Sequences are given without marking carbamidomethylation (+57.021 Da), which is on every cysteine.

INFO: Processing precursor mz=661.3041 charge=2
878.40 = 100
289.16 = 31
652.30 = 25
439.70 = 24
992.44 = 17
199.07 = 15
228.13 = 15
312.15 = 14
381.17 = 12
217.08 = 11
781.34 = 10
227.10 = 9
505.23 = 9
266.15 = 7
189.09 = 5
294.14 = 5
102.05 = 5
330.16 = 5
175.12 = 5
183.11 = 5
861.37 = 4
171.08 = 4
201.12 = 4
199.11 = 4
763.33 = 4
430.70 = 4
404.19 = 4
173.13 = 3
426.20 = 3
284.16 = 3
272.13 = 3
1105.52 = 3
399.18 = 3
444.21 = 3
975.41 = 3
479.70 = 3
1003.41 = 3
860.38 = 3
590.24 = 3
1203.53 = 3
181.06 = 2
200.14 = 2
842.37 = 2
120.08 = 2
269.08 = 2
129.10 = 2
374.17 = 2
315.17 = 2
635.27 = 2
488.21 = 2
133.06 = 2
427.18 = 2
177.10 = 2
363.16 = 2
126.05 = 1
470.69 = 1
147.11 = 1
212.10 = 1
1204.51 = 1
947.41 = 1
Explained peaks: 102.05: a1; 120.08: imm. F; 173.13: internal SL-CO; 175.12: y1; 183.11: internal SL-H2O; 189.09: a2; 199.07: b2-H2O; 199.11: internal PE-CO; 200.14: internal LN-CO; 201.12: internal SL; 212.10: internal NP; 217.08: b2; 227.10: internal PE; 228.13: internal LN; 272.13: y2-NH3; 289.16: y2; 312.15: b3-H2O; 315.17: internal SLN; 330.16: b3; 374.17: internal PEF; 404.19: y3; 426.20: b4-H2O; 427.18: b4-NH3; 430.70: y7-H2O²⁺; 439.70: y7²⁺; 444.21: b4; 488.21: y4-NH3; 505.23: y4; 590.24: internal PEFTD; 635.27: y5-NH3; 652.30: y5; 763.33: y6-H2O; 781.34: y6; 860.38: y7-H2O; 861.37: y7-NH3; 878.40: y7; 975.41: y8-NH3; 992.44: y8; 1105.52: y9
Proposed peptide: ESLNPEFTDNR - 0.99
Molecular formula: C55H84N16O22
Monoisotopic mass: 1320.5946 Da
Protein's organism: Dictyostelium discoideum
Measured neutral mass: 1320.594 Da

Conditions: Species listed for the study: Dictyostelium discoideum and Salmonella enterica subsp. enterica serovar Typhimurium str. 14028S. Vacuole-enriched fractions run on NuPAGE 4-12% gel, each lane cut into 10 slices, reduced, alkylated, in-gel trypsin digestion, C18 desalting; nano-LC (EASY-nLC 1000, 15 cm C18, 30 min gradient) on Q Exactive Plus, DDA top-10 HCD. Proteins were subjected to digestion with trypsin. Ions fragmented via HCD.